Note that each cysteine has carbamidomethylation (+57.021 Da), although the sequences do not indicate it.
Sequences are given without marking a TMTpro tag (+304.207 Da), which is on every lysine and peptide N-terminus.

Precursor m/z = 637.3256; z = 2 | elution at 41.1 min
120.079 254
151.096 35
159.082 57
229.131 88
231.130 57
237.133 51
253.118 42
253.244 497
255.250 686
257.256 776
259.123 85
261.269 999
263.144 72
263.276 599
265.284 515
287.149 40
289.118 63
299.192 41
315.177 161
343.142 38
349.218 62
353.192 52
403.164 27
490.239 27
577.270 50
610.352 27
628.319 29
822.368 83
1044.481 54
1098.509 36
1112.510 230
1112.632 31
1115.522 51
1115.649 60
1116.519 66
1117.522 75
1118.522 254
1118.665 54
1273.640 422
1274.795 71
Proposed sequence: FSASSGGGGSR
Certainty: 0.90
Alternative assignments: none close
Theoretical neutral mass: 1272.6383 Da | Cleavages seen: 4 of 10 | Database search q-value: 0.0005 | Neutral mass: 1272.637 Da
Ions assigned:
120.079 254 imm(F)
151.096 35 ?
159.082 57 ?
229.131 88 ?
231.130 57 ?
237.133 51 ?
253.118 42 ?
253.244 497 ?
255.250 686 ?
257.256 776 ?
259.123 85 ?
261.269 999 ?
263.144 72 ?
263.276 599 ?
265.284 515 ?
287.149 40 ?
289.118 63 ?
299.192 41 ?
315.177 161 ?
343.142 38 ?
349.218 62 ?
353.192 52 ?
403.164 27 ?
490.239 27 y(6)
577.270 50 y(7)
610.352 27 b(3)
628.319 29 prec-H2O++
822.368 83 y(10)
1044.481 54 ?
1098.509 36 ?
1112.510 230 ?
1112.632 31 ?
1115.522 51 ?
1115.649 60 ?
1116.519 66 ?
1117.522 75 ?
1118.522 254 ?
1118.665 54 ?
1273.640 422 prec
1274.795 71 ?

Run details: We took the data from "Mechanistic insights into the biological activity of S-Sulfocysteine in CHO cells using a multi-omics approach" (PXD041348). Origin (species): Cricetulus griseus. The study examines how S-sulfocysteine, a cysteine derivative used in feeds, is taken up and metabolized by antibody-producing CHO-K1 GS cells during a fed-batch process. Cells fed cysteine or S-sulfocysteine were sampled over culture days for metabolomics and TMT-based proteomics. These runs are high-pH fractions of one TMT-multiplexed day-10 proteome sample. Sample details: run type: fraction series; strain: CHO-K1 GS; material: cells; extract: tryptic peptides, high pH reversed-phase fraction; fraction: fraction 3. enzyme=trypsin. The experiment used timsTOF Pro as its mass spectrometer.